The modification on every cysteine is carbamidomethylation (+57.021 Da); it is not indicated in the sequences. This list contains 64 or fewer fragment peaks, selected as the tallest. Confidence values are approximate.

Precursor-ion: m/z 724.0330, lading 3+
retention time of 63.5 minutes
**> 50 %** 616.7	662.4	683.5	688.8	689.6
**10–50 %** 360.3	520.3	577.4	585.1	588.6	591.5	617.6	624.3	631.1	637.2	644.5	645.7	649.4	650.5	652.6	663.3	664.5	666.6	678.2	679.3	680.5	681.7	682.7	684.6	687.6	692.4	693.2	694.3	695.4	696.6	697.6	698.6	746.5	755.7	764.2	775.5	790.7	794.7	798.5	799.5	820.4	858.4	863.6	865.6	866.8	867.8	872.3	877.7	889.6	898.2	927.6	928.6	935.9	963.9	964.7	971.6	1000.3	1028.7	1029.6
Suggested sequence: no peptide assigned
Measured neutral mass: 2169.077 Da

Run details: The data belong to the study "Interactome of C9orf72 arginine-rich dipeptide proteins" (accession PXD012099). The sample material stems from Drosophila melanogaster. Conditions of this sample: material: brain (adult neurons); genotype: elavGS-driven polyPR (90-100 repeats) with GSTAP tag; treatment: bait: polyPR; extract: tandem affinity purification (GSTAP). Protein cleavage by trypsin. The spectra come from LTQ Orbitrap Velos, and fragmentation was by CID. Fragment tolerance: 0.5 m/z.